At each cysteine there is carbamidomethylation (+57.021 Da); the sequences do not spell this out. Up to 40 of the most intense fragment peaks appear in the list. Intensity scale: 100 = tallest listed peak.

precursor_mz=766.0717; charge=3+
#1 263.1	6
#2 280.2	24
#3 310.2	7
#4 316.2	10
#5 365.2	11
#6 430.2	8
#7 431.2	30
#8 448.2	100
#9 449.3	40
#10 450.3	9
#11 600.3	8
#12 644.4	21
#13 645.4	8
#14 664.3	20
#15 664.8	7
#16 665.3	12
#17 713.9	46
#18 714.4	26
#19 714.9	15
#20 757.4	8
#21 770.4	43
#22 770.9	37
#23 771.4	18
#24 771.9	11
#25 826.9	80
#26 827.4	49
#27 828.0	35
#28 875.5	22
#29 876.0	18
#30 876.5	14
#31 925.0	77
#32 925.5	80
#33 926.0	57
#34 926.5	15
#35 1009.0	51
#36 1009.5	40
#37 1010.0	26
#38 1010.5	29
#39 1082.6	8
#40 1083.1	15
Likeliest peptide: YRHIADLAGNSEVILPVPAFN (fairly high)
Modifications: none | Elemental formula: C105H162N28O30 | Calculated monoisotopic mass: 2295.2012 Da | Precursor error: -3.4 ppm | Explained intensity: 52% | Backbone bonds with an ion: 8 of 20 | Observed mass: 2295.193 Da | Order not shown by the fragments: Y1-E12, P18-A19
Fragment matches:
263.1  y2-NH3
280.2  y2
430.2  y4-H2O
431.2  y4-NH3
448.2  y4
449.3  y4 iso1
644.4  y6
645.4  y6 iso1
664.3  b12(2+)
713.9  b13(2+)
757.4  y7
770.4  b14(2+)
826.9  b15(2+)
875.5  b16(2+)
925.0  b17(2+)
1009.0  b19(2+)
1083.1  b20(2+)

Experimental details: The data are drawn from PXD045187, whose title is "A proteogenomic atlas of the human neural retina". Species of origin: Homo sapiens. Experimental condition: material: neural retina; clinical group: healthy (no visual impairment). The protein sample was treated with chymotrypsin for digestion. Spectrometer: timsTOF Pro 2. The fragment scans are low resolution (about ±0.5 m/z).